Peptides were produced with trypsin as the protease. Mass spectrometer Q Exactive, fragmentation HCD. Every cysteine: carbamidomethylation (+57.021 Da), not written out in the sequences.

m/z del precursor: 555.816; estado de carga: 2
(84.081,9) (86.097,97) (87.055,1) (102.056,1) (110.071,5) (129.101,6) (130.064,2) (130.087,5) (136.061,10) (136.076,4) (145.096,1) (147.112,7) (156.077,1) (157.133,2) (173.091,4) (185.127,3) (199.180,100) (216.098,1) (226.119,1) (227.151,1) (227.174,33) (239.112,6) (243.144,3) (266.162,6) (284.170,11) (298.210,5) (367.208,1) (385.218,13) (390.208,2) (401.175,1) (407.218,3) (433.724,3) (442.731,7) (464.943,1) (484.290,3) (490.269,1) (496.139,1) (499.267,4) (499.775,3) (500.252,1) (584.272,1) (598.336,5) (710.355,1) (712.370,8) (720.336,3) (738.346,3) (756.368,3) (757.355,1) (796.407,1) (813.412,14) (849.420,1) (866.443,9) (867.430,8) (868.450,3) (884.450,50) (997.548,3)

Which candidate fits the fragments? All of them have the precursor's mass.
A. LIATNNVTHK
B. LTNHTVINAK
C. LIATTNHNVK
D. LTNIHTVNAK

Result: A, LIATNNVTHK.

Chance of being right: 0.99
Peak identities: immonium K-NH3 at 84.081; immonium L/I at 86.097; immonium N at 87.055; immonium H at 110.071; y1-H2O at 129.101; y1-NH3 at 130.087; int(AT-CO) at 145.096; y1 at 147.112; int(IA-CO) at 157.133; int(AT) at 173.091; int(IA) at 185.127; a2 at 199.180; int(TN) at 216.098; b2 at 227.174; int(TH) at 239.112; y2-H2O at 266.162; y2 at 284.170; b3 at 298.210; y3-H2O at 367.208; y3 at 385.218; int(ATNN) at 401.175; y7++ at 407.218; y8-H2O++ at 433.724; y8++ at 442.731; y4 at 484.290; y9-H2O++ at 490.269; y9++ at 499.267; y5 at 598.336; y6 at 712.370; y7-NH3 at 796.407; y7 at 813.412; y8-H2O at 866.443; y8-NH3 at 867.430; y8 at 884.450; y9 at 997.548